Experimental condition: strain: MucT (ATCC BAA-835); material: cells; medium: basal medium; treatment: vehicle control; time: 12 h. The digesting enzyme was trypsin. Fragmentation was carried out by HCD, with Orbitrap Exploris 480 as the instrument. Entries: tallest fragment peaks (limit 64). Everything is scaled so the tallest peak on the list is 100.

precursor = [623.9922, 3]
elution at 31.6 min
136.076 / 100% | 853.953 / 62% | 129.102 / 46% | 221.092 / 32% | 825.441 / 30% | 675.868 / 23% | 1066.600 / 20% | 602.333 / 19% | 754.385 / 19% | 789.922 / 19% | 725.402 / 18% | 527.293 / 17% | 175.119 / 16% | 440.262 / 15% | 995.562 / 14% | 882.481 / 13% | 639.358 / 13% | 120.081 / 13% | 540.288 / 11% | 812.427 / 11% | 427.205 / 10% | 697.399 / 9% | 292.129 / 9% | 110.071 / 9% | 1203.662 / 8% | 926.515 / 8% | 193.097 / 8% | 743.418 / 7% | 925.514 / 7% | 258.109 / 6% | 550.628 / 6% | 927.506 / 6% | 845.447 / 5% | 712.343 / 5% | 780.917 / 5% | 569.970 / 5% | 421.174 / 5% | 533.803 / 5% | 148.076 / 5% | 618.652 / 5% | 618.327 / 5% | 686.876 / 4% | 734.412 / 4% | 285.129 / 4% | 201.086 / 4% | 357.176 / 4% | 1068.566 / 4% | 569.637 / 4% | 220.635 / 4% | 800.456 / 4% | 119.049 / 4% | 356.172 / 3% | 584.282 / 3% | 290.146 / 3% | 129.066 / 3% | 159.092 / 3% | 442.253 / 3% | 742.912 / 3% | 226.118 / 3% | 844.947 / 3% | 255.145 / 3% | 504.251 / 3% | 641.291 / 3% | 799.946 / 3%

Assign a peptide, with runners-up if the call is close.
YGAEVFHALKDVLHDR
ID confidence: 99%

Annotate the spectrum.
Imm-H at 110.07, Imm-F at 120.08, internal GA at 129.07, Imm-Y at 136.08, y1+ at 175.12, a2+ at 193.10, internal AE at 201.09, b2+ at 221.09, internal GAE at 258.11, y2+ at 290.15, b3+ at 292.13, internal FHA at 356.17, internal GAEV at 357.18, b4+ at 421.17, y3+ at 427.21, y9++ at 533.80, y4+ at 540.29, y14+++ at 550.63, y15+++ at 569.64, y15+++ M+1 at 569.97, y10++ at 602.33, y5+ at 639.36, y11++ at 675.87, y12++ at 725.40, y6+ at 754.39, y13-H2O++ at 780.92, y13++ at 789.92, y14++ at 825.44, y15-H2O++ at 844.95, y15-H2O++ M+1 at 845.45, y15++ at 853.95, y7+ at 882.48, y8+ at 995.56, y9+ at 1066.60, y10+ at 1203.66
Likely also present: KMFEDNKLLGNFKLDGISPAPR, charge 4, m/z 623.33; its peaks: y4+ at 440.26, y5+ at 527.29, y7+ at 697.40, y8+ at 812.43, y9+ at 925.51